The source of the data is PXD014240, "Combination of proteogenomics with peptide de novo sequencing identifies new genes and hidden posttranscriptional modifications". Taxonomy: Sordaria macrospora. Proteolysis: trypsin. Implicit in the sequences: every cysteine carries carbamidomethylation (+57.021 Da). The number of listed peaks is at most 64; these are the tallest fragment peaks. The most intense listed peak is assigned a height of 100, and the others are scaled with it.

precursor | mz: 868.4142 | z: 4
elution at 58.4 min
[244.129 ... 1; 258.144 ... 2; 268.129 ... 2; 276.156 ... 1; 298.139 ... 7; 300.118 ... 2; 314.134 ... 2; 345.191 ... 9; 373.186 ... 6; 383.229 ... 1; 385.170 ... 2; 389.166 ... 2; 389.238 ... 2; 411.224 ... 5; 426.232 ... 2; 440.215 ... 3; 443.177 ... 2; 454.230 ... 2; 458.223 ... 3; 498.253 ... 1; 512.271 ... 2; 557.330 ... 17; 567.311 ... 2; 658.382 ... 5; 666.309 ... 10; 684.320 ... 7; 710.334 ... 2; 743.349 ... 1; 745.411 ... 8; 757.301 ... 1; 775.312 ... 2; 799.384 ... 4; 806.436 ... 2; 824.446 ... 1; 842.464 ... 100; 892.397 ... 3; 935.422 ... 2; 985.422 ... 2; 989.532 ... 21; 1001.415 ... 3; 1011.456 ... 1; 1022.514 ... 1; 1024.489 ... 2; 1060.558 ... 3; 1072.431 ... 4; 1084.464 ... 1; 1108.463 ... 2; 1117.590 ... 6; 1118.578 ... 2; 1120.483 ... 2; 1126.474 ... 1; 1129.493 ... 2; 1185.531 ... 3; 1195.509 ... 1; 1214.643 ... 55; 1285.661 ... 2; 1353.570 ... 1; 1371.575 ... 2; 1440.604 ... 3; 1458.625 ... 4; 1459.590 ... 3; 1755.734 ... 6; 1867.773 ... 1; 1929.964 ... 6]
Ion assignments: 276.156 = y2; 389.238 = y3; 557.330 = y5; 658.382 = y6; 745.411 = y7; 842.464 = y8; 989.532 = y9; 1060.558 = y10; 1117.590 = y11; 1214.643 = y12; 458.223 = b4; 684.320 = b6; 1371.575 = b13; 1458.625 = b14; 1755.734 = b17; 258.144 = y2-18; 824.446 = y8-18; 440.215 = b4-18; 666.309 = b6-18; 892.397 = b8-18; 1195.509 = b11-18; 1353.570 = b13-18; 1440.604 = b14-18; 1120.483 = b22-17(2+); 298.139 = int(APE); 314.134 = int(PES); 373.186 = int(PGAF); 383.229 = int(TPAI); 385.170 = int(ASPE); 389.166 = int(TSEA); 411.224 = int(PEAI); 426.232 = int(EKAP); 443.177 = int(EPES); 454.230 = int(PSTPA); 512.271 = int(PEAIT); 567.311 = int(PSTPAI)
Match: EEKAPEPESESSASPEAITSEAPGAFPSTPAIEK (confident, 99%)
Chemical formula: C149H232N36O59
Monoisotopic mass: 3469.6260 Da
Matched intensity: 82%
Backbone bonds with an ion: 15 of 33
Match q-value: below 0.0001
Source protein: Altered inheritance of mitochondria protein 21 (SMACR_03393, A0A8S8ZTY2)
Location: 934-967
Organism: Sordaria macrospora
Precursor neutral mass: 3469.628 Da